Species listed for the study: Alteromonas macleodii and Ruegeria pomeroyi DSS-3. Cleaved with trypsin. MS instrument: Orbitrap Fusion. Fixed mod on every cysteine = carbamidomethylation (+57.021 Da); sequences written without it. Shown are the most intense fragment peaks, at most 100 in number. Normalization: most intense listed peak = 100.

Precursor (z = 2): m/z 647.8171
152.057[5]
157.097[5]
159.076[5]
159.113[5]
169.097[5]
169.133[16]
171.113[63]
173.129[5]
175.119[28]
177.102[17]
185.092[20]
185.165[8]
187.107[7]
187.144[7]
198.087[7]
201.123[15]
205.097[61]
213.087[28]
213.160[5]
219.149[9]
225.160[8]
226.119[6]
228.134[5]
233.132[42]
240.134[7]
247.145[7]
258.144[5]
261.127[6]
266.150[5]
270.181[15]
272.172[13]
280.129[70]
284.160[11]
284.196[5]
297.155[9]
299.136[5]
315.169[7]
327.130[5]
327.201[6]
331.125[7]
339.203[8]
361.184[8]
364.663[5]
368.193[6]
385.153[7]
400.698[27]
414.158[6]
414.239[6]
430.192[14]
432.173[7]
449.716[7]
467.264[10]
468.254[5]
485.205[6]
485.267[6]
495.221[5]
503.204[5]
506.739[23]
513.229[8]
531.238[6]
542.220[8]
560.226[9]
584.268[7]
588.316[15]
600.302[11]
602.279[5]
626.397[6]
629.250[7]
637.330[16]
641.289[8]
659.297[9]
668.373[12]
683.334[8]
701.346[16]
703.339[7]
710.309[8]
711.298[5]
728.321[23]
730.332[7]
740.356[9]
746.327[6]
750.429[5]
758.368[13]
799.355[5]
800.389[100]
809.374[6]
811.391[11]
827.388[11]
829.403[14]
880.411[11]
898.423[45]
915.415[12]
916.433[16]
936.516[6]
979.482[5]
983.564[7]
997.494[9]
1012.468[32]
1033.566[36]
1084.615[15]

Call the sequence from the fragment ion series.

In neutral form, the 2+ precursor at m/z 647.8171 has a mass of 1293.620 Da.

b series from the N-terminal end, starting value H+ (1.007):
b2 171.113: +170.106 = a gap, perhaps A + V, or G + L/I
b3 270.181: +99.068 = V
b4 327.201: +57.020 = G
b5 414.239: +87.038 = S
b6 485.267: +71.028 = A
b7 600.302: +115.035 = D
b8 701.346: +101.044 = T
b9 758.368: +57.022 = G
b10 829.403: +71.035 = A
b11 916.433: +87.030 = S
Delta (MH+ - H2O - last b): 360.18 = an unassigned stretch

Reading, N- to C-terminus: [gap 170.106]VGSADTGAS[gap 360.18] (unresolved stretches are given as masses).

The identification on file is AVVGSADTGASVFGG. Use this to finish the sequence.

170.106 Da is AV, whose residues add up to 170.106.
360.18 Da is VFGG, whose residues add up to 360.180.
Calculated mass 1293.620 Da; observed 1293.620 Da.

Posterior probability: 0.99
Ion assignments:
280.129 y3
171.113 b2
898.423 b11-H2O
916.433 b11
701.346 b8
270.181 b3
829.403 b10
758.368 b9
600.302 b7
811.391 b10-H2O
467.264 b6-H2O
740.356 b9-H2O
997.494 b12-H2O
683.334 b8-H2O
331.125 int(GSAD)
315.169 int(VGSA)
240.134 int(ASV-H2O)
485.267 b6
414.239 b5
327.201 b4
258.144 int(ASV)